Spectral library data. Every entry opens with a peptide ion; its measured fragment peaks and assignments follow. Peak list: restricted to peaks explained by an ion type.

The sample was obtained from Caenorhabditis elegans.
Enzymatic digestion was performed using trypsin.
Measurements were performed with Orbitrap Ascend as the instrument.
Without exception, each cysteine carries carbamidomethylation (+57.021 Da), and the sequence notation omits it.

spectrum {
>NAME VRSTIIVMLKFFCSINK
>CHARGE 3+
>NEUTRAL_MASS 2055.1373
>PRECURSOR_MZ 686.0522
x=120.081 y=230 = b2-17^2
x=129.102 y=863 = y1-18
x=130.086 y=110 = y1-17
x=147.113 y=148 = y1
x=173.128 y=66 = internal SI-28
x=187.144 y=142 = internal TI-28
x=201.124 y=60 = internal SI
x=215.140 y=104 = internal TI
x=242.186 y=103 = internal LK
x=244.129 y=91 = y2-17
x=261.155 y=397 = y2
x=385.250 y=96 = b7^2
x=450.771 y=86 = b8^2
x=455.174 y=64 = internal FFC
x=461.271 y=101 = y4
x=513.758 y=57 = y8-17^2
x=522.269 y=125 = y8^2
x=557.340 y=323 = b5
x=578.811 y=79 = y9^2
x=621.304 y=182 = y5
x=635.891 y=97 = b11-18^2
x=642.431 y=64 = a6
x=644.333 y=72 = y10^2
x=644.893 y=253 = b11^2
x=670.426 y=668 = b6
x=680.379 y=110 = prec-17^3
x=680.716 y=156 = prec-17^3+i
x=741.499 y=120 = a7
x=752.464 y=60 = b7-17
x=768.370 y=405 = y6
x=769.493 y=922 = b7
x=841.962 y=60 = b14^2
x=872.536 y=129 = a8
x=898.502 y=97 = b15^2
x=900.533 y=801 = b8
x=915.439 y=1000 = y7
x=955.522 y=118 = b16^2
x=985.621 y=249 = a9
x=1013.617 y=835 = b9
x=1043.533 y=442 = y8
x=1141.715 y=129 = b10
x=1156.619 y=159 = y9
x=1287.659 y=127 = y10
}
How sure: firm

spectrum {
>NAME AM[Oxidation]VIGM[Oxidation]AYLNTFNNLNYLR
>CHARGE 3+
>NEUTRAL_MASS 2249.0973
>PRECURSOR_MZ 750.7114
x=120.081 y=311 = imm(F)
x=136.076 y=476 = imm(Y)
x=175.119 y=359 = y1
x=219.080 y=561 = b2
x=288.203 y=128 = y2
x=318.147 y=550 = b3
x=403.237 y=116 = a4
x=431.233 y=180 = b4
x=451.267 y=145 = y3
x=565.310 y=395 = y4
x=635.289 y=141 = b6
x=642.325 y=142 = b7-64
x=678.398 y=289 = y5
x=682.854 y=144 = y11-17^2
x=706.325 y=321 = b7
x=744.703 y=121 = prec-18^3
x=792.433 y=393 = y6
x=805.394 y=163 = b8-64
x=869.389 y=205 = b8
x=889.448 y=152 = y7-17
x=906.479 y=1000 = y7
x=982.472 y=172 = b9
x=1036.521 y=113 = y8-17
x=1037.523 y=147 = y8-17+i
x=1053.546 y=653 = y8
x=1154.598 y=294 = y9
x=1250.623 y=158 = y10-18
x=1251.619 y=222 = y10-17
x=1268.637 y=412 = y10
x=1381.726 y=133 = y11
}
How sure: good

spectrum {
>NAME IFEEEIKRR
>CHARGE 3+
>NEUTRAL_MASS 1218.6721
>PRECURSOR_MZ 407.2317
x=86.096 y=378 = imm(L/I)
x=102.055 y=12 = imm(E)
x=120.081 y=136 = imm(F)
x=158.092 y=12 = y1-17
x=175.119 y=107 = y1
x=233.165 y=126 = a2
x=249.123 y=34 = internal FE-28
x=261.160 y=26 = b2
x=277.118 y=34 = internal FE
x=286.703 y=28 = y4^2
x=351.225 y=43 = y5^2
x=369.536 y=10 = y8^3
x=415.745 y=114 = y6^2
x=442.287 y=14 = y3-17
x=459.315 y=11 = y3
x=471.262 y=80 = y7-18^2
x=480.267 y=491 = y7^2
x=544.796 y=17 = y8-18^2
x=545.290 y=74 = y8-17^2
x=553.801 y=1000 = y8^2
x=555.373 y=13 = y4-17
x=684.415 y=12 = y5-17
x=813.457 y=22 = y6-17
}
How sure: firm

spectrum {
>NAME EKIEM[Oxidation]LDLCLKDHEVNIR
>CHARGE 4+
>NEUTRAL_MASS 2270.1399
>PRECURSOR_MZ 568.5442
x=120.571 y=39 = b2-18^2
x=175.119 y=89 = y1
x=240.134 y=213 = b2-18
x=315.152 y=44 = b5-18^2
x=353.217 y=58 = b3-18
x=371.229 y=46 = b3
x=384.212 y=53 = y6^2
x=402.246 y=143 = y3
x=428.555 y=50 = y10^3
x=466.250 y=208 = y11^3
x=482.262 y=49 = b4-18
x=501.314 y=182 = y4
x=505.773 y=95 = y8^2
x=562.315 y=162 = y9^2
x=564.040 y=879 = prec-18^4
x=564.290 y=1000 = prec-17^4
x=590.952 y=40 = b14^3
x=591.296 y=60 = y14^3
x=629.297 y=97 = b5-18
x=630.357 y=121 = y5
x=633.822 y=43 = y10-17^2
x=634.315 y=97 = y15^3
x=642.330 y=409 = y10^2
x=672.008 y=136 = y16^3
x=698.872 y=288 = y11^2
x=747.380 y=44 = y12-18^2
x=756.386 y=244 = y12^2
x=767.417 y=87 = y6
x=812.395 y=42 = b13-18^2
x=812.926 y=105 = y13^2
x=857.408 y=100 = b7-18
x=875.418 y=110 = b7
x=882.443 y=101 = y7
x=886.443 y=46 = y14^2
x=988.506 y=95 = b8
}
How sure: firm